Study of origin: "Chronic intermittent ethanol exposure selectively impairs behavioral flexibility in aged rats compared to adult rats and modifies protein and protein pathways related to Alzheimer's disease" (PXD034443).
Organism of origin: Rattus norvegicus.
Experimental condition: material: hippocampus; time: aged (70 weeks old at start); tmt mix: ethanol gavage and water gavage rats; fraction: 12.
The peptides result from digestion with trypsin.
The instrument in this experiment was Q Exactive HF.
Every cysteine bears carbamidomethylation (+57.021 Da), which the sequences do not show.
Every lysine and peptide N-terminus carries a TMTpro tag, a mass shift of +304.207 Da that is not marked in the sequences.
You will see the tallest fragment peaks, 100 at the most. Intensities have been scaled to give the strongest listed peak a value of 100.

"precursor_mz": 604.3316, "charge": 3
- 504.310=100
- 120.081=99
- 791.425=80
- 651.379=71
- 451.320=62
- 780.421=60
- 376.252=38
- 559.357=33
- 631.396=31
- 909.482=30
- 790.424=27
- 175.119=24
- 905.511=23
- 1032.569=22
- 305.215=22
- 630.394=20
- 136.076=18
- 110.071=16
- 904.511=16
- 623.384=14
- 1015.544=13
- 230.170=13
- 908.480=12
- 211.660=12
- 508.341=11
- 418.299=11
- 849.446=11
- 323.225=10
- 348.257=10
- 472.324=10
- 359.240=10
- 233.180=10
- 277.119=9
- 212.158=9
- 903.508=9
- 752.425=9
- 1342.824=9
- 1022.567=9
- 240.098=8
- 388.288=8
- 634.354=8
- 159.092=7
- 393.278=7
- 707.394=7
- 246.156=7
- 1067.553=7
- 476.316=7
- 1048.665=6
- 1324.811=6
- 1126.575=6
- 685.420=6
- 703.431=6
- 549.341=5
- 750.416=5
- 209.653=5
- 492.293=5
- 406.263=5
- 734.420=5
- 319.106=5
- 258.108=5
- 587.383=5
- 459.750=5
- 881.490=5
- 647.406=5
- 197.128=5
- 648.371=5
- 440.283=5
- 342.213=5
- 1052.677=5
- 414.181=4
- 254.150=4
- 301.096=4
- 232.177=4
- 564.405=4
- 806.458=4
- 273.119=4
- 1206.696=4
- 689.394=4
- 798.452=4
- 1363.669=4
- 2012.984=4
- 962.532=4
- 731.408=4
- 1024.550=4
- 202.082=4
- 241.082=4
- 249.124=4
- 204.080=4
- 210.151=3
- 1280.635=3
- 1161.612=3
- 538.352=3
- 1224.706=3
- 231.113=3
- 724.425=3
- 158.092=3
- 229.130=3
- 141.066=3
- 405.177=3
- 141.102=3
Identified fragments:
y1 +R	175.12
y2 +A	246.16
y3 +L	359.24
y4 +L	472.32
y5 +S	559.36
y6 +A	630.39
y7 +C	790.42
y8 +L	903.51
b1 +A	376.25
b2 +Q	504.31
b3 +F	651.38
b4 +E	780.42
b5 +Q	908.48
y1-NH3	158.09
y2-NH3	229.13
y3-NH3	342.21
b3-NH3	634.35
a1	348.26
a2	476.32
a3	623.38
a4	752.43
internal EQ-H2O	240.10
internal FE-CO	249.12
internal EQ	258.11
internal FE	277.12
internal CAS-H2O	301.10
internal CAS	319.11
internal QFE	405.18
immonium F	120.08
whole tag	305.22
Plausible peptides:
- AQFEQLCASLLAR (confidence 99%)
Modifications: only the fixed ones; Theoretical neutral mass: 1809.9732 Da; Explained intensity: 50%; Backbone bonds with an ion: 12 of 12; Stretches of unproven order: none